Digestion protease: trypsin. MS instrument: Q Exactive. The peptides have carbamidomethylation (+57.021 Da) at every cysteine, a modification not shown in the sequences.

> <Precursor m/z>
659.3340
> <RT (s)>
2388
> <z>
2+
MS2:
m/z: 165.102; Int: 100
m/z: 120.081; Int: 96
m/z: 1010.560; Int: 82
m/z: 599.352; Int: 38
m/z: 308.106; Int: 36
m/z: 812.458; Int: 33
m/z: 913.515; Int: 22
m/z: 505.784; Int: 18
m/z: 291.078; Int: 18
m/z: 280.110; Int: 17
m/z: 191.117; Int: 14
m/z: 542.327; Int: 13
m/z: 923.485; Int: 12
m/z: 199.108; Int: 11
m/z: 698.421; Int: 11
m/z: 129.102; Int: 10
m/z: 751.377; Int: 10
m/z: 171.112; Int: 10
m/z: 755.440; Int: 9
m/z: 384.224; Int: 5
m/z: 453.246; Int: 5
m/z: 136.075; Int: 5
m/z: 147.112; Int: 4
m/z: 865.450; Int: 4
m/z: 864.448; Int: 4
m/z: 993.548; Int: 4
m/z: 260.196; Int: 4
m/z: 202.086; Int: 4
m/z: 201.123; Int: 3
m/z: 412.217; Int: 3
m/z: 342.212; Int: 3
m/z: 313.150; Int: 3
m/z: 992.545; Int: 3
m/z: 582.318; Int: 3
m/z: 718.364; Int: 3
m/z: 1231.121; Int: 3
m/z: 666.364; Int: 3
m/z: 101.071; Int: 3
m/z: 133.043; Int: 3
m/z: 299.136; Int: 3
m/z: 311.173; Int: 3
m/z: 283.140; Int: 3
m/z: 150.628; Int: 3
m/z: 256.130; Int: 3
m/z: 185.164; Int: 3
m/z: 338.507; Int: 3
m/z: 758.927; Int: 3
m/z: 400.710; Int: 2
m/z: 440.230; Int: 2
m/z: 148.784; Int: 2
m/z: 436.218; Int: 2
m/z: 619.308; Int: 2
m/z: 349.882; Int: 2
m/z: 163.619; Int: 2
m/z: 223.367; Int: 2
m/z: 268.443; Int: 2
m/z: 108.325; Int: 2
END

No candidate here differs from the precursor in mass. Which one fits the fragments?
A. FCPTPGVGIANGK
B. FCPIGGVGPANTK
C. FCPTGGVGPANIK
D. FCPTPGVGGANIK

C
Per candidate, the matched b and y ions number 6 for A, 6 for B, 11 for C and 7 for D.

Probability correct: 99%
Fragment annotation: Imm-F (120.081), y11+ (1010.560), y6+ (599.352), b2+ (308.106), y9+ (812.458), y10+ (913.515), y11++ (505.784), a2+ (280.110), y5+ (542.327), int. PT (199.108), y7+ (698.421), y1-H2O+ (129.102), int. PT-CO (171.112), y8+ (755.440), y1+ (147.112), y11-NH3+ (993.548), y2+ (260.196), int. PTGGV (412.217), int. PTGG (313.150), y11-H2O+ (992.545), y6-NH3+ (582.318), Imm-C(cam) (133.043), int. GVGP (311.173), int. PAN (283.140), int. PTG (256.130)